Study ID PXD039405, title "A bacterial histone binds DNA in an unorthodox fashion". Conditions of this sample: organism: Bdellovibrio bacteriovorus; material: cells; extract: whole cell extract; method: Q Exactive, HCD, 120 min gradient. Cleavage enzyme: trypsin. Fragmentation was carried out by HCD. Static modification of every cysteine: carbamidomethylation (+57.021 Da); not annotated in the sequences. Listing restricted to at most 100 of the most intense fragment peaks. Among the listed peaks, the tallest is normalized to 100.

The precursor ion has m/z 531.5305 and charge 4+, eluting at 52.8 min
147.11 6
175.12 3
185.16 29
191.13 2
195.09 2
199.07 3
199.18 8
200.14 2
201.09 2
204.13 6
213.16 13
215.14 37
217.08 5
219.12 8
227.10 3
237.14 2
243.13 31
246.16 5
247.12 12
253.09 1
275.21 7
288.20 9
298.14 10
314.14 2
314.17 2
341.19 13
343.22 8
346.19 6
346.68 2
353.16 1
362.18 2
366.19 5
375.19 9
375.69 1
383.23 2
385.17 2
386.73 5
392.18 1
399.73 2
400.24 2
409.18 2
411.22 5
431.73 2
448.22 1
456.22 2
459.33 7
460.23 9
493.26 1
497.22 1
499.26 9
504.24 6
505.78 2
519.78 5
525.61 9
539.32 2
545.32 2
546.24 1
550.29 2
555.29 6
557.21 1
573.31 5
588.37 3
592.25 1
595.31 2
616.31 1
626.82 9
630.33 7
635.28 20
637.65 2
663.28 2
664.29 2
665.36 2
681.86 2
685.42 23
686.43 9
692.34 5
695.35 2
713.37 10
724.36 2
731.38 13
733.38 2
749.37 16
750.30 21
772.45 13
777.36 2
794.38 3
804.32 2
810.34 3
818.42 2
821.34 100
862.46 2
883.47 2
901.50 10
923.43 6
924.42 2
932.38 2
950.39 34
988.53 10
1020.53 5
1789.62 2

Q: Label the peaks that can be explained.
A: 147.11 (y1) | 185.16 (a2) | 213.16 (b2) | 275.21 (y2) | 343.22 (y6++) | 386.73 (y7++) | 459.33 (y4) | 550.29 (y10-H2O++) | 588.37 (y5) | 637.65 (y17+++) | 685.42 (y6) | 772.45 (y7) | 901.50 (y8) | 988.53 (y9)

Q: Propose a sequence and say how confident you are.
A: VLIEQHNTAESESPEAIKK
Reliability: 0.99
Probable co-eluting peptide: IEADMEEAR, 2+, precursor 532.24. Ions: 175.12 (y1) | 243.13 (b2) | 246.16 (y2) | 314.17 (b3) | 504.24 (y4) | 635.28 (y5) | 821.34 (y7) | 950.39 (y8)